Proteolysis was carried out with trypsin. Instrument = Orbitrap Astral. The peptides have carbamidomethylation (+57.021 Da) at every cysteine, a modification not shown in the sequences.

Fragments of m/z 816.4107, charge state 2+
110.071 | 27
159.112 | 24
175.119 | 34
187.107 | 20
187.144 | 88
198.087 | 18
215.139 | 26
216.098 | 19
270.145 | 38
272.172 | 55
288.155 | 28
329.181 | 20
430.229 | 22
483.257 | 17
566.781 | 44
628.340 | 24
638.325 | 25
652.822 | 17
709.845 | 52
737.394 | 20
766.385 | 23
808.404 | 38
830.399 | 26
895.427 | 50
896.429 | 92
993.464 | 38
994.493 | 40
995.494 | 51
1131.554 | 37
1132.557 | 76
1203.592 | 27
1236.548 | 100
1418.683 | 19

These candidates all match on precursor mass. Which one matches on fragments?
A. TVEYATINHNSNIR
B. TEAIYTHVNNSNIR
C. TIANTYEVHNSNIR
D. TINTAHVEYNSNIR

D

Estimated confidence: firm, 99%
Peak assignments: 110.07 = immonium H, 175.12 = y1, 187.14 = a2, 215.14 = b2, 329.18 = b3, 430.23 = b4, 483.26 = b5-H2O, 638.33 = b6, 737.39 = b7, 766.39 = y6, 895.43 = y7, 994.49 = y8, 1131.55 = y9